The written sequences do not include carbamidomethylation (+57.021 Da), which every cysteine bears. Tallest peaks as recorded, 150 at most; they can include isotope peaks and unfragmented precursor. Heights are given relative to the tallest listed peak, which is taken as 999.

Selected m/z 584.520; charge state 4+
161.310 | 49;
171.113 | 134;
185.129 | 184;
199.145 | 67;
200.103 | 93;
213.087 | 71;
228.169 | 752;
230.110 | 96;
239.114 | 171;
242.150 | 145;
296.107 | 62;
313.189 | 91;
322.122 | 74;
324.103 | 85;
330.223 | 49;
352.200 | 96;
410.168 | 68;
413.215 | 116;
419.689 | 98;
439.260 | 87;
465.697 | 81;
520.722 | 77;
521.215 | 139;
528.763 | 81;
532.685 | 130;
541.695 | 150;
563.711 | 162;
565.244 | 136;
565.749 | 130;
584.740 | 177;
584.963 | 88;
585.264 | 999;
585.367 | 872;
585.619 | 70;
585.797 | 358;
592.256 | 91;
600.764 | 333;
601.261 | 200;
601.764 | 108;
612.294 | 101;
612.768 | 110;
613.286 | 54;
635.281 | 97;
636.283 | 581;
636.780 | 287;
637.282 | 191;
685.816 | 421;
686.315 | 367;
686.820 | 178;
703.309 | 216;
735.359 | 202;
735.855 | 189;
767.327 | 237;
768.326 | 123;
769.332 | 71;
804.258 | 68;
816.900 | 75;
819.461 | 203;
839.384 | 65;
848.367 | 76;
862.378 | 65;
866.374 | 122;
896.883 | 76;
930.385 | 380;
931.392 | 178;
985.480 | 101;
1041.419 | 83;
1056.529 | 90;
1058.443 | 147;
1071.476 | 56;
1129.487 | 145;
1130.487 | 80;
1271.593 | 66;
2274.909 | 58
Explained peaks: y3 at 413.215, y6 at 767.327, y7 at 930.385, y7^2+ at 465.697, y8 at 1058.443, y9 at 1129.487, y9^2+ at 565.244, y10^2+ at 600.764, y11^2+ at 636.283, y12^2+ at 685.816, y13^2+ at 735.359, b2 at 185.129, b6 at 703.309, b7 at 866.374, y8-NH3 at 1041.419, y8-H2O^2+ at 520.722, y8-NH3^2+ at 521.215, y10-NH3^2+ at 592.256, b7-H2O at 848.367, internal VA at 171.113, internal VV at 199.145, internal AQ at 200.103, internal VAA at 242.150, internal CY-CO at 296.107, internal VAAA at 313.189, internal CY at 324.103, y9^2+ 13C at 565.749, y10^2+ 13C at 601.261, y10^2+ 13C2 at 601.764, y11^2+ 13C at 636.780, y11^2+ 13C2 at 637.282, y12^2+ 13C at 686.315, y12^2+ 13C2 at 686.820, y13^2+ 13C at 735.855, y6 13C at 768.326, y6 13C2 at 769.332, y7 13C at 931.392, y9 13C at 1130.487
Leading candidate: AIETQCYVVAAAQYGCHHEK [99%]
Mods: only the fixed ones | Theoretical neutral mass: 2334.0521 Da | Bonds covered: 11 of 19 | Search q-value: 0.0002

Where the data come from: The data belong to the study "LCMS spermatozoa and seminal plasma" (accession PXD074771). Organism of origin: Equus caballus. The sample: material: spermatozoa (semen pellet). Digest: trypsin. Spectra from Q Exactive HF, fragmentation method HCD.